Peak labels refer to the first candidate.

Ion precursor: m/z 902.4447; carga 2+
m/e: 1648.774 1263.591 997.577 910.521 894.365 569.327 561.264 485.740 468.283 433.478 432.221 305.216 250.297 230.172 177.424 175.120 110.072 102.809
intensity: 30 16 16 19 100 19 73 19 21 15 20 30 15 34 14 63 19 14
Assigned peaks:
ion	m/z
y1+	175.12
y3+	432.22
y4+	561.26
y7+	894.37
b1+	468.28
b2+	569.33
b5+	910.52
tag ion	305.22
Match: (tmtpro)-YTILDSMDEQER
Certainty: very strong
Elemental formula: C70[13C]7H123N17[15N]2O28S
Error: +3.7 ppm
Bonds covered: 6 of 11
Protein: Dyslexia-associated protein KIAA0319 homolog (Kiaa0319, Q5SZV5)
Position in protein: 1004-1015

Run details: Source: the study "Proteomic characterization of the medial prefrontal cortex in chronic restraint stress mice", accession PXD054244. The specimen is from Mus musculus. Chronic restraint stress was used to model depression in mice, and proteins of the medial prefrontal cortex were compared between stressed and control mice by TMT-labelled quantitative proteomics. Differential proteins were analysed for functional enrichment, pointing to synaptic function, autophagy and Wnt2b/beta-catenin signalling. Sample conditions: material: medial prefrontal cortex. Cleavage enzyme: trypsin. Spectra from Orbitrap Fusion Lumos.